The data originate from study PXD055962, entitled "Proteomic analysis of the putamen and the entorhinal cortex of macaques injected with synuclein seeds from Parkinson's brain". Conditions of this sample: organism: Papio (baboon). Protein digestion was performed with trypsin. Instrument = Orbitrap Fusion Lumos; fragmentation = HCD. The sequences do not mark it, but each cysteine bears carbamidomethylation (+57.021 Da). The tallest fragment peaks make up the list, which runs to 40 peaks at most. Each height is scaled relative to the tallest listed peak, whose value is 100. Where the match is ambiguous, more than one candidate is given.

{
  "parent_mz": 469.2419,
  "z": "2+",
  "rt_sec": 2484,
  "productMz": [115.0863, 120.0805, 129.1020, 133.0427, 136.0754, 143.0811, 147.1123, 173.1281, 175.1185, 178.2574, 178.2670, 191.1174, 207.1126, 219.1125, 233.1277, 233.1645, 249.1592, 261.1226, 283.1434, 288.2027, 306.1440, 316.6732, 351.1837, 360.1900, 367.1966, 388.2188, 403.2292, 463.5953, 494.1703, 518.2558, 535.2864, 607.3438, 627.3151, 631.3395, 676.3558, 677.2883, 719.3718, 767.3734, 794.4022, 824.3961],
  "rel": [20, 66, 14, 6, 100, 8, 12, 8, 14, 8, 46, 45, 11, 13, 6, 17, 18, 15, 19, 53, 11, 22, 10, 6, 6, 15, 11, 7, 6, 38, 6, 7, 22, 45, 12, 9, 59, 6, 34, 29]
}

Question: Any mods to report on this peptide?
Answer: No modifications to list.

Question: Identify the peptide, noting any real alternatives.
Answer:
  AFSPFSGPK (99%)

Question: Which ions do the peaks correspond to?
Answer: 120.0805 = immonium F, 719.3718 = y7, 191.1174 = a2, 518.2558 = y5-NH3, 316.6732 = y6++, 388.2188 = y4, 129.1020 = y1-H2O, 219.1125 = b2, 147.1123 = y1, 306.1440 = b3, 351.1837 = y7-H2O++, 535.2864 = y5, 360.1900 = y7++

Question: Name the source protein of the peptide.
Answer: Peptidase D (PEPD, A0A2I3LNU8, Papio anubis), residues 559 to 567.

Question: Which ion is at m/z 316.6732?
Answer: Ion y6++ is the peak at m/z 316.6732: the last 6 residues (PFSGPK), charge 2+.

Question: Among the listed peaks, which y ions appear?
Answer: y1, y4, y5, y6 and y7.

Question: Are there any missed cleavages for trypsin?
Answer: No site was missed.